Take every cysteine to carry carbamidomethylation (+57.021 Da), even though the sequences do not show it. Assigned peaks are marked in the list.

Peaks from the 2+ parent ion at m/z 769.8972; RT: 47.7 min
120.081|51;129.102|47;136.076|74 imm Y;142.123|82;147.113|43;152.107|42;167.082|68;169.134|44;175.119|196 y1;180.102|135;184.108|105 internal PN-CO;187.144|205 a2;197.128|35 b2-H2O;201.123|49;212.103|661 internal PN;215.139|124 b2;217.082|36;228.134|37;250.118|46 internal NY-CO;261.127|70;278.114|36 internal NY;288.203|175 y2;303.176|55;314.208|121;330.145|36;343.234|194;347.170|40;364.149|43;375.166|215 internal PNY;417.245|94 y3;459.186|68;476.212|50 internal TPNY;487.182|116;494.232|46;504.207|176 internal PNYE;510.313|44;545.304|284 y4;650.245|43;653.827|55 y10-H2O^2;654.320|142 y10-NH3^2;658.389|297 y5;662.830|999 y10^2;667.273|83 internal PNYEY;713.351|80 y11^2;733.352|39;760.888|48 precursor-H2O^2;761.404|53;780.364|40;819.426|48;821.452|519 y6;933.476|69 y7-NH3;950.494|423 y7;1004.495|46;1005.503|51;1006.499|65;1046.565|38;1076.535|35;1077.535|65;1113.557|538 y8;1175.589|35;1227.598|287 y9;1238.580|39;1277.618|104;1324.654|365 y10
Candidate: LTPNYEYIQELR
Conf.: secure, 99%
Mods: none
Calculated mass: 1537.7777 Da
Share of listed intensity explained: 75%
Backbone bonds with an ion: 11 of 11
Species: Psylliodes chrysocephalus
Measured neutral mass: 1537.780 Da
Residues whose order the peaks leave open: none

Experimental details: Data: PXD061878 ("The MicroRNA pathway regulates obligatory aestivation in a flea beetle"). This one is from Psylliodes chrysocephalus. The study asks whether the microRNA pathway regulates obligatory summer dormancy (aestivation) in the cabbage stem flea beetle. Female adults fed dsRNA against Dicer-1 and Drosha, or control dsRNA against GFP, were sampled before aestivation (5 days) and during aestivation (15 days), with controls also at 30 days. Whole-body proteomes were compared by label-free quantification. Enzymatic digestion was performed using trypsin. Run on Q Exactive, fragmented with HCD.